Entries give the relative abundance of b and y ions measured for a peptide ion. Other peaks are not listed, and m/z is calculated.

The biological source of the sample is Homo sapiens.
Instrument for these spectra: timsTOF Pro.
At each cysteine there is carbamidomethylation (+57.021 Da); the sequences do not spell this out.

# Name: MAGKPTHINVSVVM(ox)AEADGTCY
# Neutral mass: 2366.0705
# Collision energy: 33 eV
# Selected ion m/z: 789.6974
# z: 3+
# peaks
342.112: 50.0 [y2]
388.201: 78.1 [b4]
443.159: 42.1 [y3]
500.181: 19.1 [y4]
525.282: 100.0 [b10++]
568.798: 55.6 [b11++]
586.302: 21.4 [b6]
618.332: 39.3 [b12++]
667.866: 77.5 [b13++]
686.245: 32.6 [y6]
741.384: 45.5 [b14++]
776.902: 80.9 [b15++]
836.445: 33.2 [b8]
841.424: 81.4 [b16++]
876.942: 39.3 [b17++]
886.325: 56.2 [y8]
934.456: 41.6 [b18++]
941.919: 47.8 [y17++]
962.966: 44.9 [b19++]
1013.490: 43.8 [b20++]
1033.360: 48.3 [y9]
1093.506: 81.4 [b21++]
1118.522: 30.3 [y21++]
1334.725: 43.3 [b13]
END

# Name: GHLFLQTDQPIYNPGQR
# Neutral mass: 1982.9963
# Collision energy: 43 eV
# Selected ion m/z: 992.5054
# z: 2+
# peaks
303.178: 39.7 [y2]
308.172: 65.9 [b3]
455.240: 84.9 [b4]
457.252: 56.3 [y4]
568.324: 45.2 [b5]
571.295: 46.8 [y5]
696.383: 73.8 [b6]
734.358: 60.3 [y6]
797.430: 77.0 [b7]
912.457: 75.4 [b8]
944.495: 100.0 [y8]
1040.516: 38.1 [b9]
1072.553: 64.3 [y9]
1187.580: 38.9 [y10]
1250.653: 27.0 [b11]
1288.628: 42.1 [y11]
1416.687: 35.7 [y12]
END

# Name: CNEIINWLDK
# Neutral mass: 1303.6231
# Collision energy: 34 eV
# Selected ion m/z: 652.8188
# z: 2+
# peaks
262.140: 14.3 [y2]
275.081: 27.5 [b2]
375.224: 17.0 [y3]
404.123: 23.9 [b3]
517.208: 7.4 [b4]
561.303: 26.5 [y4]
630.292: 8.9 [b5]
675.346: 83.4 [y5]
744.334: 13.7 [b6]
788.430: 100.0 [y6]
901.514: 75.6 [y7]
930.414: 15.9 [b7]
1030.557: 7.9 [y8]
1043.498: 16.6 [b8]
1144.600: 12.9 [y9]
END

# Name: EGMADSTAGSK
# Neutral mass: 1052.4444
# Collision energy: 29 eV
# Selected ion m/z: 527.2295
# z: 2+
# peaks
291.166: 55.7 [y3]
389.149: 82.3 [b4]
504.176: 63.7 [b5]
736.347: 100.0 [y8]
867.388: 50.8 [y9]
END

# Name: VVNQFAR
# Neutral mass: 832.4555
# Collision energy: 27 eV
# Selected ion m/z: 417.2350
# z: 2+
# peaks
393.224: 29.3 [y3]
521.283: 45.2 [y4]
588.314: 12.7 [b5]
635.326: 100.0 [y5]
734.394: 31.0 [y6]
END

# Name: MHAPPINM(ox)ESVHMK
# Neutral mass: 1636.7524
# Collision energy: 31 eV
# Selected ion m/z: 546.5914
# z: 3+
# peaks
340.144: 100.0 [b3]
415.212: 70.8 [y3]
534.249: 50.3 [b5]
601.313: 36.5 [y5]
647.333: 32.1 [b6]
649.815: 86.9 [y11++]
680.810: 91.3 [b12++]
685.334: 87.6 [y12++]
730.355: 40.1 [y6]
761.376: 70.8 [b7]
877.391: 93.4 [y7]
908.412: 67.1 [b8]
END

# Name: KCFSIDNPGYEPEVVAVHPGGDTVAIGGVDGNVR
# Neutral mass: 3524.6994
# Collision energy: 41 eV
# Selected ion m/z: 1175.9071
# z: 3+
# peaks
445.252: 69.2 [y4]
523.233: 62.4 [b4]
742.379: 100.0 [y16++]
751.344: 78.6 [b6]
865.387: 59.8 [b7]
895.961: 74.4 [y19++]
1021.986: 67.5 [b18++]
1108.077: 18.8 [y23++]
1157.627: 60.7 [y12]
1172.598: 96.6 [y24++]
1182.525: 35.0 [b10]
1185.047: 59.0 [b22++]
1331.167: 51.3 [y27++]
1483.750: 31.6 [y16]
1620.809: 90.6 [y17]
END